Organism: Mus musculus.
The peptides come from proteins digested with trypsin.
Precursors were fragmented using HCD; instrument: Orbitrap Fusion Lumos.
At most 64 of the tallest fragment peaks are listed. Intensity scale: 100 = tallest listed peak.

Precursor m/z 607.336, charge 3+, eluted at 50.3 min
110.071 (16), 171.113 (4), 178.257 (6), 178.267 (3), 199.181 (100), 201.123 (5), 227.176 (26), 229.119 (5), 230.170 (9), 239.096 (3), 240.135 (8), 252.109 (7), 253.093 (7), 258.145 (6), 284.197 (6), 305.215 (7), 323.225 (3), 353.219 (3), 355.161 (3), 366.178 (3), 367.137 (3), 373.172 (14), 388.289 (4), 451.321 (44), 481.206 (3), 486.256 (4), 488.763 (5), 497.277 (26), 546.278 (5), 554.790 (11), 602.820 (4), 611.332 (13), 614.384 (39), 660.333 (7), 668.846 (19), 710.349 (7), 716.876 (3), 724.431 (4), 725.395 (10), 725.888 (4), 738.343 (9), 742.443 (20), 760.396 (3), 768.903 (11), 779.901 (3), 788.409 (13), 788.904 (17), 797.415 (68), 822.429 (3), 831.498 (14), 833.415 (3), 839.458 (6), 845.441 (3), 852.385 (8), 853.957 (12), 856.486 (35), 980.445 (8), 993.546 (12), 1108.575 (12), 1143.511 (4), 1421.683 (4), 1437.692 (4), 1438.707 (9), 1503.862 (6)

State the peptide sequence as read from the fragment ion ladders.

Given a precursor m/z of 607.336 and a charge of 3+, the neutral mass equals 1818.986 Da.

y ladder from the C-terminus, baseline water + proton = 19.018:
y1 451.321: +432.303 = K(+304.21)
y2 614.384: +163.063 = Y
y3 742.443: +128.059 = Q
y4 856.486: +114.043 = N
y5 993.546: +137.060 = H
y6 1108.575: +115.029 = D
Final y -> MH+: 711.42 = residues not identified by this step

b-ion ladder, read starting at the N-terminus, from a single proton (1.007):
b2 227.176: +226.169 = possibly L/I + L/I
b3 284.197: +57.021 = G

b 284.197 plus y 1108.575 differs from the neutral mass plus two protons by 428.23 = residues not identified by this step

These steps get as far as [226.169]G[428.23]DHNQYK(tmtpro), leaving the gaps open.

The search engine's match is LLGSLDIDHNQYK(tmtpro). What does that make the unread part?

LL weighs 226.168, for the gap of 226.169.
SLDI weighs 428.227, for the gap of 428.23.
Peptide mass: 1818.980 Da (calculated).

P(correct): 0.99
Fragment annotation: imm(H) = 110.07, int LG = 171.11, a2 = 199.18, int SL = 201.12, b2 = 227.18, int LD = 229.12, int LGS-H2O = 240.14, int HN = 252.11, int DH = 253.09, int LGS = 258.15, b3 = 284.20, whole tag = 305.22, b4-H2O = 353.22, int IDH = 366.18, int DHN = 367.14, int GSLD = 373.17, y1 = 451.32, int DIDH = 481.21, y5-NH3++ = 488.76, y5++ = 497.28, y6-NH3++ = 546.28, y6++ = 554.79, y7-NH3++ = 602.82, y7++ = 611.33, y2 = 614.38, y8-NH3++ = 660.33, y8++ = 668.85, y9-NH3++ = 716.88, y3-H2O = 724.43, y9++ = 725.40, y3 = 742.44, y10-NH3++ = 760.40, y10++ = 768.90, y11-H2O++ = 788.41, y11-NH3++ = 788.90, y11++ = 797.42, y4-NH3 = 839.46, y12-NH3++ = 845.44, y12++ = 853.96, y4 = 856.49, y5 = 993.55, y6 = 1108.58